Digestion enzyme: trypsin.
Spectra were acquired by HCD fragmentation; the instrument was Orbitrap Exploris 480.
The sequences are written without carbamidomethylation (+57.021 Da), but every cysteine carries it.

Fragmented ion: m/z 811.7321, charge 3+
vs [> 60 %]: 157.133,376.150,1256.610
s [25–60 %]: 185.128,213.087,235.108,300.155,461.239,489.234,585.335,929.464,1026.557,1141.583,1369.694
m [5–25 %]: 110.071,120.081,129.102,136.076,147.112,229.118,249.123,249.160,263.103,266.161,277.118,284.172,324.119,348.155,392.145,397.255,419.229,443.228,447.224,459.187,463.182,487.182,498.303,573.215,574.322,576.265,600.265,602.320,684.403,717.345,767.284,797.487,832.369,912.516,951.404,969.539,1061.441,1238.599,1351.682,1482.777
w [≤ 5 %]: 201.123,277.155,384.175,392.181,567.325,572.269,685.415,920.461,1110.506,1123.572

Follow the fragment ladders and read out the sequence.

With m/z 811.7321 and charge 3+, the precursor has a neutral mass of 2432.174 Da.

y ions, from the C-terminus, starting at water plus a proton (19.018):
y1 147.112: +128.094 = K
y2 284.172: +137.060 = H
y3 397.255: +113.083 = L/I
y4 498.303: +101.048 = T
y5 585.335: +87.032 = S
y6 684.403: +99.068 = V
y7 797.487: +113.084 = L/I
y8 912.516: +115.029 = D
y9 969.539: +57.023 = G
y10 1026.557: +57.018 = G
y11 1141.583: +115.026 = D
y12 1256.610: +115.027 = D
y13 1369.694: +113.084 = L/I
y14 1482.777: +113.083 = L/I
From the last y ion to the intact peptide (MH+): 950.40 = a gap that this step does not resolve

Series: b; read from: N-terminus; start: a proton (1.007):
b2 185.128: +184.121 = a gap that may be A + L/I (this step gives no order)
b3 300.155: +115.027 = D
b4 447.224: +147.069 = F
b5 576.265: +129.041 = E
b(n) 951.404: +375.139 = a gap that this step does not resolve

Sequence with mass gaps: [gap 184.121]DFE[gap 375.139]LLDDGGDLVSTLHK. L stands for leucine or isoleucine, which have the same mass.

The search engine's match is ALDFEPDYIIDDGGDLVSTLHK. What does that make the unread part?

The gap of 184.121 is AL, calculated 184.121.
The gap of 375.139 is PDY, calculated 375.143.
Its calculated mass is 2432.175 Da, and the precursor gives 2432.174.

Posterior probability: 99%
Matched peaks: imm(H) (110.07), imm(F) (120.08), y1-H2O (129.10), imm(Y) (136.08), y1 (147.11), a2 (157.13), b2 (185.13), int. LD-CO (201.12), int. PD (213.09), int. LD (229.12), int. DF-CO (235.11), int. FE-CO (249.12), int. YI-CO (249.16), int. DF (263.10), y2-H2O (266.16), int. FE (277.12), int. YI (277.16), y2 (284.17), b3 (300.16), int. PDY (376.15), int. DFE (392.15), int. DYI (392.18), y3 (397.26), a4 (419.23), b4 (447.22), int. PDYI (489.23), y4 (498.30), y5-H2O (567.33), b5 (576.27), y5 (585.34), int. PDYII (602.32), y6 (684.40), int. PDYIID (717.35), y7 (797.49), y8 (912.52), y17-H2O²⁺ (920.46), y17²⁺ (929.46), b8 (951.40), y9 (969.54), y10 (1026.56), y11-H2O (1123.57), y11 (1141.58), y12-H2O (1238.60), y12 (1256.61), y13-H2O (1351.68), y13 (1369.69), y14 (1482.78)